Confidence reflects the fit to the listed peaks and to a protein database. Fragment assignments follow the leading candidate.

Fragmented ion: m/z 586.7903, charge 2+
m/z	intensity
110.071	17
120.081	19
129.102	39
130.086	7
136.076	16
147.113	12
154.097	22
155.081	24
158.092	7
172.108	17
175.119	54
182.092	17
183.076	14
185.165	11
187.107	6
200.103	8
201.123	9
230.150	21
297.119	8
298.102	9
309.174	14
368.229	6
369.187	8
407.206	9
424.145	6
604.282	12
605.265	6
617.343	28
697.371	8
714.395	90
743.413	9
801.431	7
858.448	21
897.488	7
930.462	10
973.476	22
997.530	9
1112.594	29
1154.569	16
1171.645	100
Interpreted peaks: y(1) (175.119) | y(3) (407.206) | y(5) (617.343) | y(5)^2+ (309.174) | y(6) (714.395) | y(7) (801.431) | y(8) (858.448) | y(9) (973.476) | b(2) (200.103) | y(1)-17 (158.092) | y(6)-17 (697.371) | b(2)-18 (182.092) | b(2)-17 (183.076) | b(3)-18 (297.119) | b(3)-17 (298.102) | a(2) (172.108)
Putative peptide: QADGSPPITMR
Probability: 99%
Mods: none | Formula: C48H81N15O17S | Mass error: +0.4 ppm | Precursor neutral mass: 1171.566 Da

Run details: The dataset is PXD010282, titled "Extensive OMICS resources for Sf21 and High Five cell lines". Species in the dataset: Spodoptera frugiperda and Trichoplusia ni. The sample: strain: Sf21; material: cells; extract: tryptic peptides, high pH reversed-phase prefractionated; method: MaxQuant Andromeda peak list, HCD FTMS. Digestion was done with trypsin. Fragments with a clear isotope pattern were recalculated as singly charged ions.